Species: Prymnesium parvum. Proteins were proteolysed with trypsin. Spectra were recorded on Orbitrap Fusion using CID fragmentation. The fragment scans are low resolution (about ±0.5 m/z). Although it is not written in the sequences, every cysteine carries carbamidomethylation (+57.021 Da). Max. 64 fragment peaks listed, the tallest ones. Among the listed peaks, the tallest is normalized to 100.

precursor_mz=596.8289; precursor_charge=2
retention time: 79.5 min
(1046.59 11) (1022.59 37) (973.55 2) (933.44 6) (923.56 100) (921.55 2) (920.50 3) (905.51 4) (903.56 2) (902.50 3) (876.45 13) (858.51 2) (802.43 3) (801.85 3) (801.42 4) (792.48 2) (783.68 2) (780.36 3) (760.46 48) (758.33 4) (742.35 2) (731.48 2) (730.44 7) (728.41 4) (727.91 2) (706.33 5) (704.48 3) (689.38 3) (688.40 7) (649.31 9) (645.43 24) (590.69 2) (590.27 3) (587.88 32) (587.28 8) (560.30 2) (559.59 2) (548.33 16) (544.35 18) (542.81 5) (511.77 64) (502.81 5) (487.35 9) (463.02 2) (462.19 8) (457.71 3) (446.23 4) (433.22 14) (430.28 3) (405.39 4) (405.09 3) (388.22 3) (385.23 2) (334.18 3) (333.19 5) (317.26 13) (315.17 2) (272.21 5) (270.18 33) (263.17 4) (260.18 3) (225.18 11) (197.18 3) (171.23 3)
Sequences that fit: {"GIVYDTGGLGLK": 0.99}
Formula: C54H89N13O17
Monoisotopic mass: 1191.6499 Da
Precursor mass error: -5.6 ppm
Matched intensity: 77%
Cleavages seen: 10 of 11
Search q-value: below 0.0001
From protein: Cytosol aminopeptidase domain-containing protein (AB1Y20_005256, A0AB34J5C9)
Organism: Prymnesium parvum
Measured neutral mass: 1191.643 Da
Order not shown by the fragments: G1-I2
Ions assigned: b2 = 171.23, y2 = 260.18, b3 = 270.18, y3 = 317.26, y4 = 430.28, b4 = 433.22, y5 = 487.35, y10++ = 511.77, y6 = 544.35, b5 = 548.33, p-H2O++ = 587.88, y7 = 645.43, b6 = 649.31, b7-H2O = 688.40, b7-H2O isotope = 689.38, b7 = 706.33, y8-H2O = 742.35, y8 = 760.46, b9-H2O = 858.51, b9 = 876.45, y9 = 923.56, b10 = 933.44, y10 = 1022.59, b11 = 1046.59